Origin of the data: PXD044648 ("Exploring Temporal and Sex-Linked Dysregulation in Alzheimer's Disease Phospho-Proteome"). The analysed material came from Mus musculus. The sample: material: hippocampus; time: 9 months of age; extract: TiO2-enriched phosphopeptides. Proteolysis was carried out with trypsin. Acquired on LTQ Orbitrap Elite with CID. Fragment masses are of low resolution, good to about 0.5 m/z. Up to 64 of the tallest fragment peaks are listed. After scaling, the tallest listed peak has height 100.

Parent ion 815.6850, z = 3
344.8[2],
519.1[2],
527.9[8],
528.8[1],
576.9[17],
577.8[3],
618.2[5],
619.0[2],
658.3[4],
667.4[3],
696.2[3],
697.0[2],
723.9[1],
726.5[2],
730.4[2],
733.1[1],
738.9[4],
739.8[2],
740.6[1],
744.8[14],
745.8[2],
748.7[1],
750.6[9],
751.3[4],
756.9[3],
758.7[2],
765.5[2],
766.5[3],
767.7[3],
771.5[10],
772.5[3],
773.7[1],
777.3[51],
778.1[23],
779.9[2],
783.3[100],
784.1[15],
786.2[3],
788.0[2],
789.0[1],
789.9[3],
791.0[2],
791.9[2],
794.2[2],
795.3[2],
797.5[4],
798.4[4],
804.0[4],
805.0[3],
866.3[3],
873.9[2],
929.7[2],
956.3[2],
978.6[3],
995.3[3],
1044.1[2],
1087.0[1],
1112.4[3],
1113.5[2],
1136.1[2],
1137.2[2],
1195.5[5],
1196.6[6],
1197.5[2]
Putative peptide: DGWNQNHFIT(+79.97)PVS(+79.97)TLERDR (leaning, 65%); else DGWNQNHFIT(+79.97)PVST(+79.97)LERDR (doubtful, 35%)
The site of the modification is ambiguous.
Source protein: Plakophilin-4 (Pkp4, Q68FH0) | Position in protein: 1003-1021 | Protein's organism: Mus musculus | Measured neutral mass: 2444.033 Da
Interpreted peaks for the leading candidate: y9-H3PO4^2+ (527.9); y9^2+ (576.9); y10-H3PO4^2+ (618.2); y10^2+ (667.4); y18-H3PO4^3+ or b12^2+ (744.8); y6-H2O or y18-H2O^3+ (771.5); y18^3+ (777.3); precursor-H3PO4^3+ (783.3); y12^2+ (797.5); b9 (1112.4); b9 isotope (1113.5); b18^2+ (1136.1); b10-H3PO4 (1195.5)